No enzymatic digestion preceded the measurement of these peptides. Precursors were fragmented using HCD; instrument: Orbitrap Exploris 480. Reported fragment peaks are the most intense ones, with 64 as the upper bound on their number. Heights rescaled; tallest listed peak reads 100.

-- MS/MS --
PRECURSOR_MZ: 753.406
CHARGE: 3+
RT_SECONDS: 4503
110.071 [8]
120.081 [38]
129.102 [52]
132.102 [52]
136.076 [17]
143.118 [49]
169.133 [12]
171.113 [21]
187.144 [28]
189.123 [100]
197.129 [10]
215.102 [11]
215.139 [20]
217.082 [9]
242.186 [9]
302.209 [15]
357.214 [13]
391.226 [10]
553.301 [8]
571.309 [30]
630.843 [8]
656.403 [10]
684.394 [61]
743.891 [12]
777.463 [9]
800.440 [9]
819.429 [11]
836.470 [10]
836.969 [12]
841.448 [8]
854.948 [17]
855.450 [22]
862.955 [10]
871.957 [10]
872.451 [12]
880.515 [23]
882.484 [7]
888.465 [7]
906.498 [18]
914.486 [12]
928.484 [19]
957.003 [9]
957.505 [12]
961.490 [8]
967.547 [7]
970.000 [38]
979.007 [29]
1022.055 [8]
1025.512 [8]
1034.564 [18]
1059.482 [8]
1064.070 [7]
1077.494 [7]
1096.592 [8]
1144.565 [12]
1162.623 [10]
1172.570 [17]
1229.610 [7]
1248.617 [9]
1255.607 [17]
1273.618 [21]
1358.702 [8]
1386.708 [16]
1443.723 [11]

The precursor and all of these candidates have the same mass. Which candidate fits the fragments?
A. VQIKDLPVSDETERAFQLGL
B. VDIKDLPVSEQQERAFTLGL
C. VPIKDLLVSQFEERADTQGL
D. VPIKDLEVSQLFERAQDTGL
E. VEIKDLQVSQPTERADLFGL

B.

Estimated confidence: 99%
Fragment assignments:
Imm-F	120.081
y1+	132.102
PV-CO internal	169.133
y2-H2O+	171.113
TL-CO internal	187.144
y2+	189.123
PV internal	197.129
b2+	215.102
TL internal	215.139
SE internal	217.082
IK internal	242.186
y3+	302.209
DIK internal	357.214
b7++	391.226
b5-H2O+	553.301
b5+	571.309
a6+	656.403
b6+	684.394
y7+	777.463
b14++	819.429
b15++	854.948
b15++ iso1	855.450
b8+	880.515
y8+	906.498
b16++	928.484
y17-H2O++	957.003
y17-NH3++	957.505
b9+	967.547
b17-H2O++	970.000
b17++	979.007
y9+	1034.564
b10+	1096.592
y10+	1162.623